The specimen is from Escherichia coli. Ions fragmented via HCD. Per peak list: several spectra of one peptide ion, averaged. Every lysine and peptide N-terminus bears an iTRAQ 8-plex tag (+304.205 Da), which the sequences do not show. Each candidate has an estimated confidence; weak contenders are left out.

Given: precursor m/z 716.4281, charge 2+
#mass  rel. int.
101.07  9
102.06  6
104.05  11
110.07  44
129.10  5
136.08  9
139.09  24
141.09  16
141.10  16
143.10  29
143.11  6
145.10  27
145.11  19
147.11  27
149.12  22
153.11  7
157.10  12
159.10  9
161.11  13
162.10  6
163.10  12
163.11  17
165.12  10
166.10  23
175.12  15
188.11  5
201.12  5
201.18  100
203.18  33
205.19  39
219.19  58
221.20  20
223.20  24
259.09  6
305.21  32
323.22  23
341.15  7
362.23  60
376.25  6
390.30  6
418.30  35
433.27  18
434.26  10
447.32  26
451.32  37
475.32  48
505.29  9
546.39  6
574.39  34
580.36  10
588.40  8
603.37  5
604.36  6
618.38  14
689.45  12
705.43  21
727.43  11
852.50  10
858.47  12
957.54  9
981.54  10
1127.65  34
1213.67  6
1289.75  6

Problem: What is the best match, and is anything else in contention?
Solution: GIVMFEK
P(correct): 0.99

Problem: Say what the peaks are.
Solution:
y(1)+: 451.32
y(2)+: 580.36
y(3)+: 727.43
y(4)+: 858.47
y(5)+: 957.54
b(1)+: 362.23
b(2)+: 475.32
b(3)+: 574.39
b(4)+: 705.43
b(5)+: 852.50
b(6)+: 981.54
a(2)+: 447.32
a(3)+: 546.39
imm. E: 102.06
imm. M: 104.05
tag ion: 305.21

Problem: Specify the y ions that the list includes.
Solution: y1, y2, y3, y4 and y5.